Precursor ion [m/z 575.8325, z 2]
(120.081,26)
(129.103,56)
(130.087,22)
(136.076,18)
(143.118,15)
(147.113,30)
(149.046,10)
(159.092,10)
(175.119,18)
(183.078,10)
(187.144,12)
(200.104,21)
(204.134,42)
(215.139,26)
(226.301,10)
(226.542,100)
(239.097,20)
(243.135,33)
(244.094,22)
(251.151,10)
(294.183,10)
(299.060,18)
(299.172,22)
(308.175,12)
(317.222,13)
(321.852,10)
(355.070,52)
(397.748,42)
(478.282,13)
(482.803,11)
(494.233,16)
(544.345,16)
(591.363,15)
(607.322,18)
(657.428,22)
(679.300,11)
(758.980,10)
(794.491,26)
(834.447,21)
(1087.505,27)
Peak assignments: 129.103 y1-H2O; 130.087 y1-NH3; 147.113 y1; 204.134 y2; 244.094 b3; 308.175 GIH internal; 317.222 y3; 397.748 y7^2+; 478.282 HILN internal; 482.803 y9^2+; 494.233 b5; 544.345 y5; 607.322 b6; 657.428 y6; 794.491 y7; 834.447 b8
Peptide matches:
- ADGIHILNIGK, moderate, 75%
- ADGIHIINIGK, very low, 25%
I/L variants: identical fragment masses.
Measured neutral mass: 1149.650 Da

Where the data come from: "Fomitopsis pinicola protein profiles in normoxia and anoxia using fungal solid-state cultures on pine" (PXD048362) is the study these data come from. This one is from Fomitopsis pinicola. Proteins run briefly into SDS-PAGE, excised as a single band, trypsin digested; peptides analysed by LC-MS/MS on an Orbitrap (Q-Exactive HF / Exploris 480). The protease here was trypsin. Instrument = Orbitrap Exploris 480.